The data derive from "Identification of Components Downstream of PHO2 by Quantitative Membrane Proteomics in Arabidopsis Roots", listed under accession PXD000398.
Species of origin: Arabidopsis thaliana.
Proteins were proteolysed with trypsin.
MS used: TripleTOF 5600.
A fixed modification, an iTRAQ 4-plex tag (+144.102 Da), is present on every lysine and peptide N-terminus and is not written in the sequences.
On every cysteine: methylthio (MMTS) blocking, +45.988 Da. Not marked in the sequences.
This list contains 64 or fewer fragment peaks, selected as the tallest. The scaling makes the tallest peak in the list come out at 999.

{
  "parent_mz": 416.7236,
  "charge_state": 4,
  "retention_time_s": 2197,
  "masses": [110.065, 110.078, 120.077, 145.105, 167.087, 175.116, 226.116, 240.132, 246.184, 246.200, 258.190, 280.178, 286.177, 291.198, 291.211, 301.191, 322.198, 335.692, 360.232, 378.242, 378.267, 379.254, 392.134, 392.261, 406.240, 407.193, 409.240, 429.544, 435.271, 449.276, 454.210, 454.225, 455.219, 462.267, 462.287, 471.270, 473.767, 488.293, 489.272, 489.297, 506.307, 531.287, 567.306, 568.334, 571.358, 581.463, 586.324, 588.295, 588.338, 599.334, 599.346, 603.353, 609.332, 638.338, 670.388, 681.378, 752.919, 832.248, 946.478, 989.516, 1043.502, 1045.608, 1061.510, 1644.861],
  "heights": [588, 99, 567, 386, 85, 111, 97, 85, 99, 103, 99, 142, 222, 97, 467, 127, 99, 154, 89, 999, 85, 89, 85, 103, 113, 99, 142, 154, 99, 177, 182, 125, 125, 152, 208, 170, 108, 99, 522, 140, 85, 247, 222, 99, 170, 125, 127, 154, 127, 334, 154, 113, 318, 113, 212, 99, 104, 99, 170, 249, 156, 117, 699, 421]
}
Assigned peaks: 120.077 = imm. F, 258.190 = b1+, 291.211 = y1+, 335.692 = b5++, 360.232 = y2-H2O+, 378.242 = y2+, 462.287 = b3+, 488.293 = y3-H2O+, 489.272 = y3-NH3+, 506.307 = y3+, 586.324 = y4-NH3+, 599.346 = b4+, 603.353 = y4+, 670.388 = b5+, 946.478 = b7+, 1043.502 = b8-H2O+, 1061.510 = b8+
Peptide: IFGHAFEDPQSK (secure, 99%)
PTMs: only the fixed ones
Elemental formula: C71[13C]6H114N18[15N]2O21
Calculated monoisotopic mass: 1662.8609 Da
Mass error: +2.6 ppm
Intensity explained: 40%
Cleavages seen: 9 of 11
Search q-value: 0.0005